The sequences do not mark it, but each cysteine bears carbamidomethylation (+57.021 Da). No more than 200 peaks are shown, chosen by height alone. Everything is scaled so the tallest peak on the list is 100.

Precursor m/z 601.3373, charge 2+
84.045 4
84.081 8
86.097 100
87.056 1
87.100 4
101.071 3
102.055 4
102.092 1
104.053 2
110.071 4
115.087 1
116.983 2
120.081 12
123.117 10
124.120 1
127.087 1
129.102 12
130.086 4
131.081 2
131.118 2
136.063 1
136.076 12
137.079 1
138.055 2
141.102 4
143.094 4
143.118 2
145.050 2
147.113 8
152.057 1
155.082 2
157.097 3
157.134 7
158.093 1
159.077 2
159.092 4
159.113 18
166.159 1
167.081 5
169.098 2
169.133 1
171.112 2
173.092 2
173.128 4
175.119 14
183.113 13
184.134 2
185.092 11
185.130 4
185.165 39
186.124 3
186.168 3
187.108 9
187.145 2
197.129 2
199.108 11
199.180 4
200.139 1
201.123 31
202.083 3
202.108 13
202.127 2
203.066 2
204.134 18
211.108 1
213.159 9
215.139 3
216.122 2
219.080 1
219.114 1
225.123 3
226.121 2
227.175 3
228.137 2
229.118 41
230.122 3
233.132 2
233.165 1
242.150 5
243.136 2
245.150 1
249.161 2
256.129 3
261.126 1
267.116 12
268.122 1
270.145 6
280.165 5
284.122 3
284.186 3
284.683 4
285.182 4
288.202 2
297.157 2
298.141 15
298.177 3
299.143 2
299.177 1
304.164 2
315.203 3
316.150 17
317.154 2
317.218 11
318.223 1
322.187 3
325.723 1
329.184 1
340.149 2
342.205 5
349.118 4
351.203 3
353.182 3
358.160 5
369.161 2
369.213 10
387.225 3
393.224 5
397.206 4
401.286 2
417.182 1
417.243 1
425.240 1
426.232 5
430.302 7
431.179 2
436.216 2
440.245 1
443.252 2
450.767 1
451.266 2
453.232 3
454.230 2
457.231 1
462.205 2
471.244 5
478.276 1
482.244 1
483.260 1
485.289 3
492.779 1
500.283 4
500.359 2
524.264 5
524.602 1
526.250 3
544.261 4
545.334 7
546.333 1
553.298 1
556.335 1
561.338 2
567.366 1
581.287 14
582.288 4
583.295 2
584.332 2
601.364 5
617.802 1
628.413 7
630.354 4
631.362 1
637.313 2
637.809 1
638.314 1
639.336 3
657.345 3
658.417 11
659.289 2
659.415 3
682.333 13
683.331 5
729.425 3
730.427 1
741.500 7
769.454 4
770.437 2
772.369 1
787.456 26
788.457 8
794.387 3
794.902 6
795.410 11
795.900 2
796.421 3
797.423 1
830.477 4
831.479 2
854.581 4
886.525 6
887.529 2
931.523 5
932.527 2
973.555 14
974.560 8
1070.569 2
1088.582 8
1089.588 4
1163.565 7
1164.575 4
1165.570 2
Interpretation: LDSVELDLLGK
Confidence: high, 99%
Could also be: none found
Modifications: none
Elemental formula: C53H92N12O19
Precursor error: -0.1 ppm
Bonds covered: 10 of 10
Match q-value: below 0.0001
Protein match: Chaperonin GroEL, chloroplastic (groEL, D1J773)
Position in protein: 309-319
Protein's organism: Ectocarpus siliculosus
Interpreted peaks: 84.05 [immonium E-H2O]; 84.08 [immonium K-NH3]; 86.10 [immonium L/I]; 87.10 [immonium L/I isotope]; 102.06 [immonium E]; 129.10 [y_1-H2O]; 130.09 [y_1-NH3]; 143.12 [int. LG-CO]; 147.11 [y_1]; 171.11 [int. LG]; 186.12 [y_2-H2O]; 187.11 [y_2-NH3]; 199.18 [int. LL-CO]; 201.12 [a_2]; 202.13 [a_2 isotope]; 203.07 [int. DS]; 204.13 [y_2]; 211.11 [b_2-H2O]; 215.14 [int. EL-CO]; 225.12 [int. EL-H2O]; 227.18 [int. LL]; 229.12 [b_2]; 230.12 [b_2 isotope]; 243.14 [int. EL]; 298.14 [b_3-H2O]; 299.14 [b_3-H2O isotope]; 316.15 [b_3]; 317.15 [b_3 isotope]; 317.22 [y_3]; 318.22 [y_3 isotope]; 340.15 [int. ELD-H2O]; 342.21 [int. VEL]; 358.16 [int. ELD]; 397.21 [b_4-H2O]; 430.30 [y_4]; 431.18 [int. DSVE]; 457.23 [int. VELD]; 471.24 [int. ELDL]; 478.28 [y_9-H2O++]; 526.25 [b_5-H2O]; 544.26 [b_5]; 545.33 [y_5]; 546.33 [y_5 isotope]; 639.34 [b_6-H2O]; 657.35 [b_6]; 658.42 [y_6]; 659.42 [y_6 isotope]; 770.44 [y_7-NH3]; 772.37 [b_7]; 787.46 [y_7]; 788.46 [y_7 isotope]; 886.53 [y_8]; 887.53 [y_8 isotope]; 973.56 [y_9]; 974.56 [y_9 isotope]; 1070.57 [y_10-H2O]; 1088.58 [y_10]; 1089.59 [y_10 isotope]

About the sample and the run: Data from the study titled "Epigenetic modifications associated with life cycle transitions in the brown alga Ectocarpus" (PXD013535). Sampled organism(s): Ectocarpus siliculosus. Experimental condition: strain: Ec32; material: histones from isolated nuclei; extract: acid-extracted histones, SDS-PAGE gel band, protease digest. The protease here was trypsin. Fragmentation by HCD; spectra measured on Q Exactive HF-X.